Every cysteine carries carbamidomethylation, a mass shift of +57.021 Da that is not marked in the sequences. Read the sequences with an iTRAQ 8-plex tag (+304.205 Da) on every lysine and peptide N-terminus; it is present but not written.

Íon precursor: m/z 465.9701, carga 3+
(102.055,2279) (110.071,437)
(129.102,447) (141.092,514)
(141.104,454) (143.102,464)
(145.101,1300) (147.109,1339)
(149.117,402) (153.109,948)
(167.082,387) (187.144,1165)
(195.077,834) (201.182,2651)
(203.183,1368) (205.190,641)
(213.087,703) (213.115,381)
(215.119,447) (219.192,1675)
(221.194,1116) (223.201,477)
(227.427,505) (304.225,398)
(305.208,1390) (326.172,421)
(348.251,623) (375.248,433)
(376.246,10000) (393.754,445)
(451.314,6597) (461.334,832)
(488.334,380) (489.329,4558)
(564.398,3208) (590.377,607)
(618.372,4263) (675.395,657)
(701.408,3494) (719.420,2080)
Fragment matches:
- y1+ +K, 451.314
- y2+ +I, 564.398
- b1+ +A, 376.246
- b2+ +L, 489.329
- b3+ +E, 618.372
- b4+ +T, 719.420
- b4-H2O+, 701.408
- a1+, 348.251
- a2+, 461.334
- a3+, 590.377
- imm(E), 102.055
- cleaved tag, 305.208
Proposed sequence: ALETLIK
Assignment confidence: moderate
Not ruled out: AIETLIK (very low); ALETILK (very low)
The sequence fits with Ile and with Leu.
Neutral mass: 1394.888 Da

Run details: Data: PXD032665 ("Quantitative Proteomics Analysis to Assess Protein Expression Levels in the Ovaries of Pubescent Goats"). Sample source (organism): Capra hircus. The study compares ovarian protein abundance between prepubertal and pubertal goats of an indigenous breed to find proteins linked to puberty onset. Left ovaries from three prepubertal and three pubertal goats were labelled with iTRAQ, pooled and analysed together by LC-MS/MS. Recorded for this sample: strain: Anhui white goat; material: ovary; itraq mix: prepubertal and pubertal ovaries. The proteins were cleaved with trypsin. MS used: Q Exactive HF.